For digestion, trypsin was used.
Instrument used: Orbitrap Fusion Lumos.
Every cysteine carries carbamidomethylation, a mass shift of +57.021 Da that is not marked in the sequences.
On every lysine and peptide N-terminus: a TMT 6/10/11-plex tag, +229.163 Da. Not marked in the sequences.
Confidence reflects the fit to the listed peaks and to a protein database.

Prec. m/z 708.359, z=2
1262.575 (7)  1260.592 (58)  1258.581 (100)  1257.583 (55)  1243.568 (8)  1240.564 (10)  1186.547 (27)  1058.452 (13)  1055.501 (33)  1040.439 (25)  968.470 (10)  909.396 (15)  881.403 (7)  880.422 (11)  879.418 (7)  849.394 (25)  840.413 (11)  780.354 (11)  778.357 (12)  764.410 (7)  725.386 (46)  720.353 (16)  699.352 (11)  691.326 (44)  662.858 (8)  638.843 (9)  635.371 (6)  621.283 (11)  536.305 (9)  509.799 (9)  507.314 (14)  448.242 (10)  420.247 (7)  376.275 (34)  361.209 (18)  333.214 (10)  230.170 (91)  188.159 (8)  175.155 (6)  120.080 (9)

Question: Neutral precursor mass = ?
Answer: The neutral mass is 1414.703 Da, from (m/z − 1.00728) × 2.

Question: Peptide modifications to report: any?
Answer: Modifications to report: none.

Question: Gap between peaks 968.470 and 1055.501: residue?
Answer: gap=87.031; residue=serine (S); residue mass=87.032

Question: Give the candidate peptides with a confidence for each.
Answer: {"MSQDSMMK": "99%"}

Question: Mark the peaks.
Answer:
- 230.170: tag ion
- 333.214: a1
- 361.209: b1
- 376.275: y1
- 420.247: a2
- 448.242: b2
- 507.314: y2
- 691.326: b4
- 699.352: prec-H2O++
- 725.386: y4
- 778.357: b5
- 840.413: y5
- 881.403: a6
- 909.396: b6
- 968.470: y6
- 1040.439: b7
- 1055.501: y7

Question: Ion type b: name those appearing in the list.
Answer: b1, b2, b4, b5, b6 and b7.